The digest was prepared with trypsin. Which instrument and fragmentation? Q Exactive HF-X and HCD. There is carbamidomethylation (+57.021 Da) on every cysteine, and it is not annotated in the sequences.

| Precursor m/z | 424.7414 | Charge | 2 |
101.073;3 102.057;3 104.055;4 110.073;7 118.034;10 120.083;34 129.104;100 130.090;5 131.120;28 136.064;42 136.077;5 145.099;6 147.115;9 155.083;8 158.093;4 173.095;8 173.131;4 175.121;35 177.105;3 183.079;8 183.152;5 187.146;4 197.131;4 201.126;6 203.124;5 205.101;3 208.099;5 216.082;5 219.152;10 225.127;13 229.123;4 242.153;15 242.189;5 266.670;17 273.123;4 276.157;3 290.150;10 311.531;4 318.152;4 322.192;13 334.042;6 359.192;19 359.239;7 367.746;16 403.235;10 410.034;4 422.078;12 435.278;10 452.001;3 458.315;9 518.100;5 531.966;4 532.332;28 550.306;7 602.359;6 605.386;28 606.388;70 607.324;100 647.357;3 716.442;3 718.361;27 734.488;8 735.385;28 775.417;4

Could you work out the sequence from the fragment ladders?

Given a precursor m/z of 424.7414 and a charge of 2+, the neutral mass equals 847.468 Da.

Here is the y series, read from the C-terminus and starting from water plus a proton (19.018):
y1 175.121: +156.103 = R
y2 290.150: +115.029 = D
y3 403.235: +113.085 = L/I
y4 550.306: +147.071 = F
y5 607.324: +57.018 = G
y6 735.385: +128.061 = Q
Mass difference, last y ion to MH+: 113.09 = L/I

The match is IQGFLDR (calculated mass 847.455 Da). Telling L from I takes more than these masses.

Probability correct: 99%
Ions assigned: immonium Q = 101.073, immonium F = 120.083, y1-NH3 = 158.093, y1 = 175.121, b2-NH3 = 225.127, b2 = 242.153, y2-NH3 = 273.123, y2 = 290.150, y6-H2O^2+ = 359.192, y3 = 403.235, y4 = 550.306, y5 = 607.324, y6-NH3 = 718.361, y6 = 735.385